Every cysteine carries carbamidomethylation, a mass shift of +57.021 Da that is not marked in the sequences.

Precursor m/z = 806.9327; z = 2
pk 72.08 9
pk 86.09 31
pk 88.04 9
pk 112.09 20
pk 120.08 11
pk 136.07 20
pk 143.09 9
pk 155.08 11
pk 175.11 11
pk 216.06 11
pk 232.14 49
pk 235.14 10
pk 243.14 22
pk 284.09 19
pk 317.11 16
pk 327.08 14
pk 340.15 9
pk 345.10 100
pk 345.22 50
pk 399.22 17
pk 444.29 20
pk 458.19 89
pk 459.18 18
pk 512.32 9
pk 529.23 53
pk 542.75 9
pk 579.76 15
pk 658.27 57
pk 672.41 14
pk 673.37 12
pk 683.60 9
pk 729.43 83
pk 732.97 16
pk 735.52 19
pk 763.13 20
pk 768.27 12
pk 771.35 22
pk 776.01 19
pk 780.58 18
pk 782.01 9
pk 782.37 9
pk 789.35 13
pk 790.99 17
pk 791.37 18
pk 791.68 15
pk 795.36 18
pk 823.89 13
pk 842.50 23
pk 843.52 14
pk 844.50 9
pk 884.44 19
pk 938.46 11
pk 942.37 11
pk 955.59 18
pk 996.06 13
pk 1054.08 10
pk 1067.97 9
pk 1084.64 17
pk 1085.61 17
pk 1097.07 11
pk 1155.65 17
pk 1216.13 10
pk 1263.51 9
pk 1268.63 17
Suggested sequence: [Carbamyl]-GDELAELLGDLVIGR
P(correct): 90%
Modified residues: carbamylation on the N-terminus
Formula: C69H117N19O25
Calculated monoisotopic mass: 1611.8468 Da
Precursor error: +2.5 ppm
Bonds covered: 11 of 14
Protein: NADH dehydrogenase, subunit CD (Ubiquinone) (nuoCD, I3R386)
Protein positions: 21-35
Species: Haloferax mediterranei
Order not shown by the fragments: G1-D2, D10-L11, G14-R15
Assignments:
232.14 → y2 +GR
345.22 → y3 +I
444.29 → y4 +V
672.41 → y6 +DL
729.43 → y7 +G
842.50 → y8 +L
955.59 → y9 +L
1084.64 → y10 +E
216.06 → b2 +[Carbamyl]-GD
345.10 → b3 +E
458.19 → b4 +L
529.23 → b5 +A
658.27 → b6 +E
771.35 → b7 +L
884.44 → b8 +L
1268.63 → b12
317.11 → a3
399.22 → int LLGD
72.08 → Imm-V
86.09 → Imm-L/I
112.09 → Imm-R-NH3

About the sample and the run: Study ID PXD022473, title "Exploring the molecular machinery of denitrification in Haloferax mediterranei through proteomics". The sample material stems from Haloferax mediterranei ATCC 33500. Sample details: strain: R-4 (ATCC 33500); material: membrane fraction (detergent micelles); genotype: wild type; treatment: anaerobic with 50 mM nitrate (denitrifying); time: 6 days anaerobic incubation; medium: 20% salt water with 0.5% yeast extract; extract: Triton X-100 solubilised membrane proteins; method: reversed-phase peptide LC, positive ESI QTOF, Auto MS/MS. Enzyme used for proteolysis: trypsin. Fragmentation was done with CID.